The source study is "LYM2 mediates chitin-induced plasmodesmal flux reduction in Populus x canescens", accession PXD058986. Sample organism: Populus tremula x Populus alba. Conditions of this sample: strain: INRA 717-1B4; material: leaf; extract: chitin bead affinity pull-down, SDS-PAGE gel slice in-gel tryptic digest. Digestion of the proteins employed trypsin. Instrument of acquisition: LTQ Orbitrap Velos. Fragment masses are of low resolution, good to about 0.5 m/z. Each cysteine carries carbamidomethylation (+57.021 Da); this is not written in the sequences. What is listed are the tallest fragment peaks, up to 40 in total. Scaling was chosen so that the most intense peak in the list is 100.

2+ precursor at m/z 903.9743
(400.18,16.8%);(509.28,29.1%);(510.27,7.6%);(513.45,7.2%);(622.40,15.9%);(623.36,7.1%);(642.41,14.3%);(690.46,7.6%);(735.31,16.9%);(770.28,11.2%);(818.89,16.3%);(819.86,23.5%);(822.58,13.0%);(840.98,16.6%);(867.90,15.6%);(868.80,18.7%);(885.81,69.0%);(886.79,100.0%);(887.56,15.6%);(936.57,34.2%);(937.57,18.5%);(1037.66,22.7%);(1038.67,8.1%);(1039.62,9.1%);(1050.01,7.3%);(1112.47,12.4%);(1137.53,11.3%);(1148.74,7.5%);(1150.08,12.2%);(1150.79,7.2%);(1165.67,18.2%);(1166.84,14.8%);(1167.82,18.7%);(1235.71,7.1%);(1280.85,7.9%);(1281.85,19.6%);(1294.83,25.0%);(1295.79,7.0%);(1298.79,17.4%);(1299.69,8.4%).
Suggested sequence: VWNLEQTGGSIIGGTFK (confident, 99%)
Modified residues: none
Chemical formula: C82H127N21O25
Bond coverage: 8 of 16
Order not shown by the fragments: V1-N3, S10-I11, G13-K17
Assignments: b3+ (400.18) | y5+ (509.28) | y5+ iso1 (510.27) | b4+ (513.45) | y6+ (622.40) | y6+ iso1 (623.36) | b5+ (642.41) | y8+ (822.58) | y10+ (936.57) | y10+ iso1 (937.57) | y11+ (1037.66) | y11+ iso1 (1038.67) | y12-NH3+ (1148.74) | y12+ (1165.67) | y12+ iso1 (1166.84) | b12-H2O+ (1280.85) | y13+ (1294.83) | y13+ iso1 (1295.79) | b12+ (1298.79) | b12+ iso1 (1299.69)